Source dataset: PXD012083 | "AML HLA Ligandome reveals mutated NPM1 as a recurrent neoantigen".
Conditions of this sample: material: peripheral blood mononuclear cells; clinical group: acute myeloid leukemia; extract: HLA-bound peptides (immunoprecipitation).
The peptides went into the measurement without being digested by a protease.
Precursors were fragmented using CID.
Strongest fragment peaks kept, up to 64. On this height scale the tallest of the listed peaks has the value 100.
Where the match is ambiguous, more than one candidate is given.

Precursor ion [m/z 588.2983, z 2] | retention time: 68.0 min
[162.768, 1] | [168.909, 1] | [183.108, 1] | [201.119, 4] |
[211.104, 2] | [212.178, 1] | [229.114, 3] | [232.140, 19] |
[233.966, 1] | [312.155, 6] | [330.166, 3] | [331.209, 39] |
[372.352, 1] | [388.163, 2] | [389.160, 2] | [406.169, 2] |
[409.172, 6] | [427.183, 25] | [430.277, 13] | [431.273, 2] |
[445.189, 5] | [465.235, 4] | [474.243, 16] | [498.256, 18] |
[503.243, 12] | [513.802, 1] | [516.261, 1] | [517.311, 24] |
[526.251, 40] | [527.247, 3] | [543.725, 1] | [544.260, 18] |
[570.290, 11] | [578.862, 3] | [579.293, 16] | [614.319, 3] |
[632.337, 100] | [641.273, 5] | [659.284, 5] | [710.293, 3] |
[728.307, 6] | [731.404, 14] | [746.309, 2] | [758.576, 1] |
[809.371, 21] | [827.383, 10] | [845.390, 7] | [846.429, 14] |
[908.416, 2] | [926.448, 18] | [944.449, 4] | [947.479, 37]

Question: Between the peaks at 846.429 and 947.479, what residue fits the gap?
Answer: The observed gap, 101.050, agrees with the residue mass of threonine (T), 101.048.

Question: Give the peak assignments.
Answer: 211.104 [b2-H2O+], 229.114 [b2+], 232.140 [y2+], 312.155 [b3-H2O+], 330.166 [b3+], 331.209 [y3+], 427.183 [b4-H2O+], 430.277 [y4+], 445.189 [b4+], 465.235 [y9-H2O++], 474.243 [y9++], 517.311 [y5+], 526.251 [b5-H2O+], 544.260 [b5+], 579.293 [precursor-H2O++], 614.319 [y6-H2O+], 632.337 [y6+], 641.273 [b6-H2O+], 659.284 [b6+], 728.307 [b7-H2O+], 731.404 [y7+], 827.383 [b8-H2O+], 845.390 [b8+], 846.429 [y8+], 926.448 [b9-H2O+], 944.449 [b9+], 947.479 [y9+]

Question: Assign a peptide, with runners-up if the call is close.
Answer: EVTDVDSVVGR
Confidence: 0.99

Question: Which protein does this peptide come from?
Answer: Dedicator of cytokinesis protein 8 (DOCK8, Q8NF50), residues 420 to 430.